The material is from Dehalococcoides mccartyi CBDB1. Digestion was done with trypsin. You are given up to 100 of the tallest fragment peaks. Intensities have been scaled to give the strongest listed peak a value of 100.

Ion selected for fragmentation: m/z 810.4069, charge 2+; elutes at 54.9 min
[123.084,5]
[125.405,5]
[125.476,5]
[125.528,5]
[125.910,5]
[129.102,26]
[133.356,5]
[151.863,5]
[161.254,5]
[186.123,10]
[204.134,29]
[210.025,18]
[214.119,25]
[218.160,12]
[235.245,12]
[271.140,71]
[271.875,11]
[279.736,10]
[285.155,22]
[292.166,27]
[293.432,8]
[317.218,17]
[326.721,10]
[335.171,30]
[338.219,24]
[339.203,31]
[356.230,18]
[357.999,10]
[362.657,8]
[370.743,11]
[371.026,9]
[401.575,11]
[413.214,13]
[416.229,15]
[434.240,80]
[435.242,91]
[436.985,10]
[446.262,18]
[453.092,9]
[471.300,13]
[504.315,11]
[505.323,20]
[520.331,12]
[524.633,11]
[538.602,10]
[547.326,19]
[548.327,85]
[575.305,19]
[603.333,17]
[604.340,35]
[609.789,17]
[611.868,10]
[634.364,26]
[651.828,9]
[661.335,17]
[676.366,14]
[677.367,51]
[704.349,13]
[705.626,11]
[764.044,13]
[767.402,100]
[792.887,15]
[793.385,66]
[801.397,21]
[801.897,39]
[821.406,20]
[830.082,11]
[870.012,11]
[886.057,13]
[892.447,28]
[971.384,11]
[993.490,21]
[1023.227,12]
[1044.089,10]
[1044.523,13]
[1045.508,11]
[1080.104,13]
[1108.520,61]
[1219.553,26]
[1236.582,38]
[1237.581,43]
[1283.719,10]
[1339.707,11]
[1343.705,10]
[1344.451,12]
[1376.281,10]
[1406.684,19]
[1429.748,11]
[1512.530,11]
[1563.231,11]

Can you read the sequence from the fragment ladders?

The precursor's neutral mass is 1618.799 Da, given m/z 810.4069 and charge 2+.

Start at 19.018 (water plus a proton) and follow the y series from the C-terminus:
y2 204.134: +185.116 = possibly G + K
y3 317.218: +113.084 = L/I
y4 446.262: +129.044 = E
y5 575.305: +129.043 = E
y7 821.406: +246.101 = possibly M(+15.99) + V
y8 892.447: +71.041 = A
y9 993.490: +101.043 = T
y10 1108.520: +115.030 = D
y11 1236.582: +128.062 = Q
y13 1406.684: +170.102 = possibly A + V, or G + L/I
Step from the last y ion to MH+: 213.12 = possibly G + R, or N + V

Take a proton (1.007) as the start and read the b series from the N-terminus:
b2 214.119: +213.112 = possibly G + R, or N + V
b3 271.140: +57.021 = G
b ion 1045.508: +774.368 = residues not identified by this step

The complement of y 1236.582 lies 113.09 from b 271.140: L/I

What the steps support is [213.112]GLQDTA[246.101]EEL[185.116]; they leave the rest open. Any L could be I.

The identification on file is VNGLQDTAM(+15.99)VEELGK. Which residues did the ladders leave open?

VN weighs 213.111, for the gap of 213.112.
M(+15.99)V weighs 246.104, for the gap of 246.101.
GK weighs 185.116, for the gap of 185.116.
Whole peptide: calculated 1618.787 Da, measured 1618.799.

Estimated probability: 90%
Assigned peaks:
| m/z | ion |
|---|---|
| 204.134 | y2 |
| 317.218 | y3 |
| 446.262 | y4 |
| 575.305 | y5 |
| 821.406 | y7 |
| 892.447 | y8 |
| 993.490 | y9 |
| 1108.520 | y10 |
| 1236.582 | y11 |
| 1406.684 | y13 |
| 214.119 | b2 |
| 271.140 | b3 |
| 1045.508 | b10 |
| 129.102 | y1-H2O |
| 1044.523 | y10-CH4SO |
| 1219.553 | y11-NH3 |
| 609.789 | y11-H2O^2 |
| 186.123 | a2 |
| 801.397 | p-H2O^2 |
| 801.897 | p-NH3^2 |
| 285.155 | internal NGL |
| 413.214 | internal NGLQ |
| 1237.581 | y11 13C |